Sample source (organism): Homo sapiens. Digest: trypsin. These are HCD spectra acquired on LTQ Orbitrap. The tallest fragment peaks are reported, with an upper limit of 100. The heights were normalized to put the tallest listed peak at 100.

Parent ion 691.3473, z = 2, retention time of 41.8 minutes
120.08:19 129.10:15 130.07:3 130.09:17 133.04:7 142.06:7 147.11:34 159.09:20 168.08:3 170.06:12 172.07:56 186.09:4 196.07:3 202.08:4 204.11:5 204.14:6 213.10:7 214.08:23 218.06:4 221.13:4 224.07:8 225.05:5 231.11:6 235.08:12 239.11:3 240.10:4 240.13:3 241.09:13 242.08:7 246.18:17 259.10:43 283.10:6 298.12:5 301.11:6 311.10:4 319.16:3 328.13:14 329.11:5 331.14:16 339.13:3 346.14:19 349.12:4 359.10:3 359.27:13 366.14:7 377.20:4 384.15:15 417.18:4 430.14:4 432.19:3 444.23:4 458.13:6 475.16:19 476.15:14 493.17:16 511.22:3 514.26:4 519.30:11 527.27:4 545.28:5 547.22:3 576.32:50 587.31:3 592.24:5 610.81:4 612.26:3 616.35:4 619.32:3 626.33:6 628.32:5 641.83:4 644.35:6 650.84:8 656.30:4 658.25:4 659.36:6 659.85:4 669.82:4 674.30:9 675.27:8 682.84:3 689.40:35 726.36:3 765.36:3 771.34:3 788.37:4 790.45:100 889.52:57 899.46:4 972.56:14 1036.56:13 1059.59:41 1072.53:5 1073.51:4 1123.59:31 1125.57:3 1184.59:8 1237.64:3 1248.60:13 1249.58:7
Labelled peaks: 147.11 y1 +K; 246.18 y2 +V; 359.27 y3 +L; 519.30 y4 +C(cam); 576.32 y5 +G; 689.40 y6 +L; 790.45 y7 +T; 889.52 y8 +V; 1036.56 y9 +M(ox); 1123.59 y10 +S; 1237.64 y11 +N; 619.32 y11^2; 259.10 b2 +(cam)-SN; 346.14 b3 +S; 493.17 b4 +M(ox); 592.24 b5 +V; 129.10 y1-H2O; 130.09 y1-NH3; 972.56 y9-CH4SO; 1059.59 y10-CH4SO; 610.81 y11-NH3^2; 241.09 b2-H2O; 242.08 b2-NH3; 328.13 b3-H2O; 329.11 b3-NH3; 475.16 b4-H2O; 476.15 b4-NH3; 675.27 b6-H2O; 788.37 b7-H2O; 231.11 a2; 202.08 NS internal; 218.06 GC(cam) internal; 235.08 SM(ox) internal; 331.14 LGC(cam) internal; 349.12 NSM(ox) internal; 432.19 TLGC(cam) internal; 133.04 imm C(cam)
Likeliest peptide: (cam)-SNSM(ox)VTLGC(cam)LVK, 80%
Observed mass: 1380.680 Da